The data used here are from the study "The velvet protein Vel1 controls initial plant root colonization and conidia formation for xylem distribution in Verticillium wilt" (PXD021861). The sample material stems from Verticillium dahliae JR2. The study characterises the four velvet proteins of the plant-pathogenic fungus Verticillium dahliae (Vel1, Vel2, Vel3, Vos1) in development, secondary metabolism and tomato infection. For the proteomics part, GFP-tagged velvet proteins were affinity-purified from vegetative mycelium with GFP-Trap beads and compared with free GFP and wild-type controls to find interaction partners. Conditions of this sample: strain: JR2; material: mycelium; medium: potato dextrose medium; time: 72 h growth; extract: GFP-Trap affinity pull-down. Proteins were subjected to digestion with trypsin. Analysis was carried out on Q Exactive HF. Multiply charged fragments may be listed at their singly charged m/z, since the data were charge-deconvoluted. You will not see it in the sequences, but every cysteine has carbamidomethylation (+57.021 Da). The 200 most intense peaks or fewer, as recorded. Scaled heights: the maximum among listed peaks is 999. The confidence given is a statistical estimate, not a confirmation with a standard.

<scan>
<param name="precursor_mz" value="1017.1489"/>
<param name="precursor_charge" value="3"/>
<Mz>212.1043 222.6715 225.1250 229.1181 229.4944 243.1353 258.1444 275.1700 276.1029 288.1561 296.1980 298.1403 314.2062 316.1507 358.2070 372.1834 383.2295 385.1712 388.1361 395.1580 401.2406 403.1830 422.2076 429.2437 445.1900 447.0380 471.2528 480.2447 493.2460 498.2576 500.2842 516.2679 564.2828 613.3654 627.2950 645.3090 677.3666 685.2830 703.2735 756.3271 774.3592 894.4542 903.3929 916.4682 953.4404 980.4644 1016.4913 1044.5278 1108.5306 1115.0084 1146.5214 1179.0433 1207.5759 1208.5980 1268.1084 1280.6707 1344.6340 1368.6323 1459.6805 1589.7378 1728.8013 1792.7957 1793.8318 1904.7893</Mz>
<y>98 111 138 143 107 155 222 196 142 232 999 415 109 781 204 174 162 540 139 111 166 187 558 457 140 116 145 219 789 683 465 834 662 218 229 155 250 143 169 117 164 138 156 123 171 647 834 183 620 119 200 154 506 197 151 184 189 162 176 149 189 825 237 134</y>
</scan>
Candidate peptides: {"ISLSDLEEEIQGFEDHVQSTDIAAM(+15.99)QK": 0.99}
Molecular formula: C129H205N33O50S; Theoretical neutral mass: 3048.4234 Da; Precursor error: +0.5 ppm; Share of listed intensity explained: 71%; Protein match: Elongation factor 1-beta (BJF96_g4821, A0A2J8CWZ0); Protein positions: 202-228; Order taken from the database: I1-L3, L6-E7, E8-Q11, G12-E14, S19-D21, Q26-K27
Annotated peaks:
y2	275.1700
y3	422.2076
y4	493.2460
y5	564.2828
y6	677.3666
y9	980.4644
y10	1108.5306
y11	1207.5759
y12	1344.6340
y13	1459.6805
y16	1792.7957
y20^2	1146.5214
y24^2	1368.6323
b3	314.2062
b4	401.2406
b5	516.2679
y2-NH3	258.1444
y3-CH4SO	358.2070
y4-CH4SO	429.2437
y5-CH4SO	500.2842
y6-CH4SO	613.3654
y9-CH4SO	916.4682
y10-CH4SO	1044.5278
b3-H2O	296.1980
b4-H2O	383.2295
b5-H2O	498.2576
LE-H2O internal	225.1250
DL internal	229.1181
LE internal	243.1353
M(+15.99)Q internal	276.1029
SLS internal	288.1561
LSD-H2O internal	298.1403
LSD internal	316.1507
EEE internal	388.1361
SLSD internal	403.1830
SDLE internal	445.1900